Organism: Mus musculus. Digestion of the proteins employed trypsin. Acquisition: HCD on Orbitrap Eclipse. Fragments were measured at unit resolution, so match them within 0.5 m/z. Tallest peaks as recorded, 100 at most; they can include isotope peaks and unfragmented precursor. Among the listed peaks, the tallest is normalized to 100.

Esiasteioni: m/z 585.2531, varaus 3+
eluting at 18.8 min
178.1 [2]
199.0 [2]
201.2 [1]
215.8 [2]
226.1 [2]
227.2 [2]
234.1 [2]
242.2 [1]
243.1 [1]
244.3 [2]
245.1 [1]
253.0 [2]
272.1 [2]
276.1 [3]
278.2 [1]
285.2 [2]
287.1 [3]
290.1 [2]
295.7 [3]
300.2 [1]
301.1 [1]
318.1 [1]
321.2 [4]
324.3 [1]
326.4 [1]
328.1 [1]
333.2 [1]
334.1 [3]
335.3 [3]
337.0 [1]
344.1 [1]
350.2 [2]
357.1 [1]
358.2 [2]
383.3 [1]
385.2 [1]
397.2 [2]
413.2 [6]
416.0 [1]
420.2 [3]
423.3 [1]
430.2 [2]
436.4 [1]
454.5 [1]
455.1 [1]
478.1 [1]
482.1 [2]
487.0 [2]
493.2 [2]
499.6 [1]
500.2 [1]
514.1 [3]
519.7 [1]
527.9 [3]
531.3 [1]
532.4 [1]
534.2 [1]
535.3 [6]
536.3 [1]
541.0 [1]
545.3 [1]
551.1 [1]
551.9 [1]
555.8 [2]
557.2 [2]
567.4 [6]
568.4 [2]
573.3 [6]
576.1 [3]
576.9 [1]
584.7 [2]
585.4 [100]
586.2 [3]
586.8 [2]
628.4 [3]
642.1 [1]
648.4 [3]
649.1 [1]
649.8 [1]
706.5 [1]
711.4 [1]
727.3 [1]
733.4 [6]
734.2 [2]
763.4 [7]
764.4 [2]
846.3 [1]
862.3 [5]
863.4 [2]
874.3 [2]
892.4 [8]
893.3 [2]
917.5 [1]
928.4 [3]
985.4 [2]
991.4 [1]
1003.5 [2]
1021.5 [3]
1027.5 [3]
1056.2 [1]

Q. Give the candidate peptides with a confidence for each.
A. RQQC[Carbamidomethyl]C[Carbamidomethyl]EEDLDVSSK, probability 99%

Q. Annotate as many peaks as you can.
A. 234.1 y2 +SK, 321.2 y3 +S, 420.2 y4 +V, 535.3 y5 +D, 648.4 y6 +L, 763.4 y7 +D, 892.4 y8 +E, 1021.5 y9 +E, 285.2 b2 +RQ, 413.2 b3 +Q, 573.3 b4 +C[Carbamidomethyl], 287.1 b4^2+, 733.4 b5 +C[Carbamidomethyl], 862.3 b6 +E, 991.4 b7 +E, 536.3 y5 isotope, 734.2 b5 isotope, 764.4 y7 isotope, 863.4 b6 isotope, 893.3 y8 isotope

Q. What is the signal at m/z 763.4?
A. m/z 763.4 is due to y7, that is, the last 7 residues (DLDVSSK), charge 1+.

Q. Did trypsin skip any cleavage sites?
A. Number missed: 1, directly after R1.

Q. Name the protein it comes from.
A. G patch domain-containing protein 4 (Gpatch4, Q3TFK5), residues 363 to 376.

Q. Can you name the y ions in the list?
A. y2, y3, y4, y5, y6, y7, y8 and y9.